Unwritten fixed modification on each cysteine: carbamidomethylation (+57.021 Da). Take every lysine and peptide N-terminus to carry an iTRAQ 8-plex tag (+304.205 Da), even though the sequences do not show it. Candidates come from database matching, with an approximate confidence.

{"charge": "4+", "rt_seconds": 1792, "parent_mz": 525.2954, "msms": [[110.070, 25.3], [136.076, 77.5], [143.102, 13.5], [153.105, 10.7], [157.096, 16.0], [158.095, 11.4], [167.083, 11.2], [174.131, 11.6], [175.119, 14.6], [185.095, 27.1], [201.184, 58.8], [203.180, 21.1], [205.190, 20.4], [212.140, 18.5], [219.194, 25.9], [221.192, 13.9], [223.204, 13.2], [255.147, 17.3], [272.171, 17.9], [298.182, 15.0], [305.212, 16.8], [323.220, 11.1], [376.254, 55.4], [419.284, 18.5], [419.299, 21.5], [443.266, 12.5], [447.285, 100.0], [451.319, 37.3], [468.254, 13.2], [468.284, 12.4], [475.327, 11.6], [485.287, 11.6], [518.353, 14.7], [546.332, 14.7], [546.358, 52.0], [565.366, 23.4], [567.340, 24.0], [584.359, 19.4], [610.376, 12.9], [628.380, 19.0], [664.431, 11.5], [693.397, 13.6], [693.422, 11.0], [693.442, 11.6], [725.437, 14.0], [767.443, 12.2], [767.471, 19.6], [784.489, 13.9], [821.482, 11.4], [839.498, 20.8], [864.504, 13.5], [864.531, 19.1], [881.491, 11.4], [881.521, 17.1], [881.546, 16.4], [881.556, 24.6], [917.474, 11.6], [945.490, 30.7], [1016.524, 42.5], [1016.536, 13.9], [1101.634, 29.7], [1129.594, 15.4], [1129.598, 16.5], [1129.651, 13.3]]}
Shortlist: {"REEPEALYAAVNK": "confident"}
PTMs: only the fixed ones | Elemental formula: C79[13C]14H152N24[15N]2O28 | Calculated mass: 2097.1680 Da | Intensity explained: 18% | Cleavages seen: 6 of 12 | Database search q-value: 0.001 | From protein: Intersectin 2 (ITSN2, A0ABI7WXV8) | Residues: 956-968 | Organism: Felis catus | Neutral mass: 2097.152 Da | Order not shown by the fragments: R1-E5, Y8-A10
Peak labels:
imm. Y 136.076
tag ion 305.212
y1 451.319
y6 2+ 485.287
y2 565.366
y3 664.431
b5 945.490
b6 1016.536
b7 1129.598

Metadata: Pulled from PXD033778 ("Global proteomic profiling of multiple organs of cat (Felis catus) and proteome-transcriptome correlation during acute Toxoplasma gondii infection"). The material is from Felis catus. Tissue lysed in urea/thiourea, trypsin digestion, 8-plex iTRAQ labelling, SCX into 20 fractions, nanoLC on C18, TripleTOF 5600 data-dependent acquisition. enzyme=trypsin. Spectra from TripleTOF 5600.